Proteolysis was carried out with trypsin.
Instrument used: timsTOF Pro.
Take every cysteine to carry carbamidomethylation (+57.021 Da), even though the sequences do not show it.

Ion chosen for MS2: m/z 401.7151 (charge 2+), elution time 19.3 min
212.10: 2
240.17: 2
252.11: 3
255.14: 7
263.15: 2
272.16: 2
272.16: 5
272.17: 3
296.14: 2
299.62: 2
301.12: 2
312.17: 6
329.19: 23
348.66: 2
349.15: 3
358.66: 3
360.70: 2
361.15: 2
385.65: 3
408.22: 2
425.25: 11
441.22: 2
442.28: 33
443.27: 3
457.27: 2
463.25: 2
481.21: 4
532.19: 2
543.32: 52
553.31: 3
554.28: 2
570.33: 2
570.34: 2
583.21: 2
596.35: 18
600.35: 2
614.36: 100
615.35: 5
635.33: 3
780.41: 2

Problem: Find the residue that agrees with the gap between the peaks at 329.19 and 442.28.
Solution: The residue mass of leucine or isoleucine (L/I) is 113.08, which matches the gap of 113.09.

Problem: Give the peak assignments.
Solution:
ion	m/z
y2-NH3	255.14
y5 2+	272.16
y2	272.17
y3-NH3	312.17
y3	329.19
b4	361.15
y4-NH3	425.25
y4	442.28
y5	543.32
y6-H2O	596.35
y6	614.36

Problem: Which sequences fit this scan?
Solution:
1. GMATLGPR (prob. 0.99)

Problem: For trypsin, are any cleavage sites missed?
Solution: It has none.

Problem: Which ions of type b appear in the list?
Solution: b4.

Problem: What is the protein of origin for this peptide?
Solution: Penicillin-binding protein 1A (pbpY, A0A0H3C958), residues 282 to 289.

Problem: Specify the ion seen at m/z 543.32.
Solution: The peak at m/z 543.32 is assigned to y5, which represents the last 5 residues (TLGPR), charge 1+.